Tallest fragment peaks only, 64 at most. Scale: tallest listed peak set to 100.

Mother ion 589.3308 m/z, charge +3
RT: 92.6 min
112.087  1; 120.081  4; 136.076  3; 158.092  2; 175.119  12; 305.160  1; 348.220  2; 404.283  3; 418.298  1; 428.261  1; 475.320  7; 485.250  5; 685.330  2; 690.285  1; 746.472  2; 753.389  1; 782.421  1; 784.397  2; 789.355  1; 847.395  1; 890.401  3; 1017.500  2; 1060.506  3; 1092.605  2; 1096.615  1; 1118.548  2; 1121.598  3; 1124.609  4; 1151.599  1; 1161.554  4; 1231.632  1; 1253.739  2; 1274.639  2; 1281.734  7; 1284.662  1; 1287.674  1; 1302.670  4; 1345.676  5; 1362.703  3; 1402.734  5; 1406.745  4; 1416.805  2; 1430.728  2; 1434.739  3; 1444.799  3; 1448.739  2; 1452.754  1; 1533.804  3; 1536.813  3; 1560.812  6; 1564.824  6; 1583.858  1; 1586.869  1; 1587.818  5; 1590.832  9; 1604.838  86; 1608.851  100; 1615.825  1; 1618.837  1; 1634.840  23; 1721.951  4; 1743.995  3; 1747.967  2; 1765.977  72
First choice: no peptide assigned
Measured neutral mass: 1764.971 Da

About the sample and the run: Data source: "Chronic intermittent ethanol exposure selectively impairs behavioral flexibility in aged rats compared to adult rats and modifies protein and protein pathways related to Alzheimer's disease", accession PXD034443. Source species: Rattus norvegicus. Cleavage enzyme: trypsin. The mass spectrometer used for acquisition was Q Exactive HF.